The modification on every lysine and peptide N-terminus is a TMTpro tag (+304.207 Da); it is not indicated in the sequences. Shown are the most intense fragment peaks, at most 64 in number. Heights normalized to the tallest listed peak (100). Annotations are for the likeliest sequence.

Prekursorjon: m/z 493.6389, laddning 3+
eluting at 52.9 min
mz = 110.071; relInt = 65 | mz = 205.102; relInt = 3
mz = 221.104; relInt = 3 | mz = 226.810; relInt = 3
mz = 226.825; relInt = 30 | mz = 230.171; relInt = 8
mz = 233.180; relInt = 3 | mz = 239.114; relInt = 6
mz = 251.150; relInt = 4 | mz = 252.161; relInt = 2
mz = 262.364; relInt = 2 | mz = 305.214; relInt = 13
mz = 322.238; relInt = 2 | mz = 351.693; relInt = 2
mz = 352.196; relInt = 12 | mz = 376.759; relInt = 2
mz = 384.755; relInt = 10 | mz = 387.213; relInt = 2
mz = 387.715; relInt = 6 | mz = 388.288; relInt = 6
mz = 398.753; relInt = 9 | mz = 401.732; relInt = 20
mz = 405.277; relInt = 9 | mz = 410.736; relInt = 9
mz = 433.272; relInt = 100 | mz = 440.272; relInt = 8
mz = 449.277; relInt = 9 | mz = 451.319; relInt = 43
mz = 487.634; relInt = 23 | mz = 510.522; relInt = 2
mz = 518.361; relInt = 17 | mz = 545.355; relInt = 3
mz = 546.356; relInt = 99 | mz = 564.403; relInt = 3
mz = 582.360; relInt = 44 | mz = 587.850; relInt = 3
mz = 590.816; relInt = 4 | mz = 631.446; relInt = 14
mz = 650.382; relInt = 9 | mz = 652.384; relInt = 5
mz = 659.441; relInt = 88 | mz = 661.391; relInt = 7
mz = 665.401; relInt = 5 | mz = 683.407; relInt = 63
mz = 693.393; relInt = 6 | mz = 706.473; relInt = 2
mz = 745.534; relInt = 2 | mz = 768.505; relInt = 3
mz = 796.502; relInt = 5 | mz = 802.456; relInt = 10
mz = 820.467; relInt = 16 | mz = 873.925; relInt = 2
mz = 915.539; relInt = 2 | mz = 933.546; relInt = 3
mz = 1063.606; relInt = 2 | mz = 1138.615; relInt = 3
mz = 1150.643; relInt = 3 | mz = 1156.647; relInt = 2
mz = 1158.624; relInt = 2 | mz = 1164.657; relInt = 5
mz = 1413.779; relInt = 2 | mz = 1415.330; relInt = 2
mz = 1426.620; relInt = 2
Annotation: 451.32 y1, 582.36 y2, 683.41 y3, 820.47 y4, 410.74 y4^2, 933.55 y5, 433.27 b1, 546.36 b2, 659.44 b3, 796.50 b4, 398.75 b4^2, 449.28 b5^2, 665.40 y3-18, 802.46 y4-18, 401.73 y4-18^2, 915.54 y5-18, 440.27 b5-18^2, 405.28 a1, 518.36 a2, 631.45 a3, 768.51 a4, 487.63 prec-18^3, 221.10 internal HT-18, 239.11 internal HT, 251.15 internal LH, 352.20 internal LHT, 110.07 imm H, 305.21 whole tag
Assignment: QILHTMK
Posterior probability: 99%
Other possibilities: nothing close
Modified residues: only the fixed ones; Chemical formula: C54[13C]14H117N13[15N]4O16S; Monoisotopic mass: 1477.8936 Da; Mass error: +0.9 ppm; Cleavages seen: 6 of 6; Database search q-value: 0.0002; Protein: Putative oxidoreductase (Bd0037, Q6MRN8); Position in protein: 250-256; Stretches of unproven order: none

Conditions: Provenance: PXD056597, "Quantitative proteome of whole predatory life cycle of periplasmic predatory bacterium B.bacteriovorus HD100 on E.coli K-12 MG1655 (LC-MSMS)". In terms of species, the sample is from Bdellovibrio bacteriovorus HD100. Sample conditions: strain: HD100 and K-12 MG1655; material: cell pellet; genotype: wild type; medium: Ca/HEPES buffer. For digestion, trypsin was used. MS used: Orbitrap Fusion Lumos.